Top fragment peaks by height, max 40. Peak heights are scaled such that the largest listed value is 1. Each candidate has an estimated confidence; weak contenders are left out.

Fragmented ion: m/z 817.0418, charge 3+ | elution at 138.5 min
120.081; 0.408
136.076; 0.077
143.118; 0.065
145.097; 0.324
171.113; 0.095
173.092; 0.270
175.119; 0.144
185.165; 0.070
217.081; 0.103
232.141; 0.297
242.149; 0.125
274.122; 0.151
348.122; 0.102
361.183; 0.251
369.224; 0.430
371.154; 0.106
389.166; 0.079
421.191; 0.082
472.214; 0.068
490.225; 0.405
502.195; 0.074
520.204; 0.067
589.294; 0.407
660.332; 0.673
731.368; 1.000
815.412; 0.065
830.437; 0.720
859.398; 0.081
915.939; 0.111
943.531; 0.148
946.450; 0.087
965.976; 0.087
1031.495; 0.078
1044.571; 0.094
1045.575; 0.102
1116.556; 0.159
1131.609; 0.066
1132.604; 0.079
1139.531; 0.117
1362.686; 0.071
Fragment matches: 731.368 = y7; 830.437 = y8; 660.332 = y6; 120.081 = imm. F; 589.294 = y5; 490.225 = y4; 145.097 = a2; 232.141 = y2; 173.092 = b2; 361.183 = y3; 175.119 = y1; 242.149 = int(VAA); 371.154 = b4-H2O; 217.081 = int(SE); 348.122 = int(SEM); 1045.575 = y10 M+1; 171.113 = int(VA); 1044.571 = y10; 389.166 = b4; 1132.604 = y11 M+1; 502.195 = b5-H2O; 472.214 = y4-H2O; 520.204 = b5; 1131.609 = y11; 143.118 = int(VA-CO)
Possible peptides: {"TASEMVLADDNFSTIVAAVEEGR plus an aluminium ion in place of three protons (+23.958 Da), site not determined": 0.90}

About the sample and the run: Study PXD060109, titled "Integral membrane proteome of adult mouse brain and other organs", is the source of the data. The specimen is from Mus musculus. Recorded for this sample: genotype: wild type; material: skeletal muscle; extract: integral membrane fraction (carbonate-extracted); time: adult. Proteins were digested with trypsin.